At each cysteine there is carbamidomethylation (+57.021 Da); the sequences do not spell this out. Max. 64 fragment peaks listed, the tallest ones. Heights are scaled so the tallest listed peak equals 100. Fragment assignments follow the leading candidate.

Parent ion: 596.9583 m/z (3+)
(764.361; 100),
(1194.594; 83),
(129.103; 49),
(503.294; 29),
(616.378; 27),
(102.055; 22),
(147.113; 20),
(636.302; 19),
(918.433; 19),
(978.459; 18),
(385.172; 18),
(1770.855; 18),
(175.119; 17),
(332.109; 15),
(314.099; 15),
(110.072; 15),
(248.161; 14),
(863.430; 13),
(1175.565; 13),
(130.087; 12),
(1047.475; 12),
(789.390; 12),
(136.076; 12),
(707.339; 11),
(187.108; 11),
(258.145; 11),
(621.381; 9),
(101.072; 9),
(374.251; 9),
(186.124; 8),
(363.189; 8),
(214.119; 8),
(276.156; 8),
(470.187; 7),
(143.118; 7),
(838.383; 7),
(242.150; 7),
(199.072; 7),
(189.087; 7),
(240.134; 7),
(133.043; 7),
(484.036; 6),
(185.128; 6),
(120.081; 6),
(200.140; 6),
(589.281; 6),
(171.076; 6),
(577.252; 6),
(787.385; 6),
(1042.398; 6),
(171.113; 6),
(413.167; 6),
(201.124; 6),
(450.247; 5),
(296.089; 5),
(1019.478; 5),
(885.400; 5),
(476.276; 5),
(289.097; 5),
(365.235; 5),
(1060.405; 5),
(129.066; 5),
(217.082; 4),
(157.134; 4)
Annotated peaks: y1 +R at 175.119, y3 +AK at 374.251, y4 +E at 503.294, y5 +L at 616.378, y6²⁺ +L at 365.235, b9 at 1060.405, b9-H2O at 1042.398, a1 at 102.055, imm Q at 101.072
Leading candidate: EEKEQEDGDLLEAKR
Posterior probability: 90%
PTMs: none
Molecular formula: C73H121N21O31
Share of listed intensity explained: 15%
Bond coverage: 5 of 14
Protein: 18S rRNA (pseudouridine(1248)-N1)-methyltransferase (EMG1, F1N832)
Observed mass: 1787.853 Da

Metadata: Taxon: Gallus gallus. The study compares the protein composition of mitotic chromosome scaffolds from chicken cells with the condensin subunit SMC2 switched on or off. It uses SILAC labelling so that both conditions are mixed and quantified within the same runs. Sample conditions: material: mitotic chromosome scaffold; silac mix: SMC2 on versus SMC2 off. Proteins were digested with trypsin. The peptides were measured on LTQ Orbitrap Velos.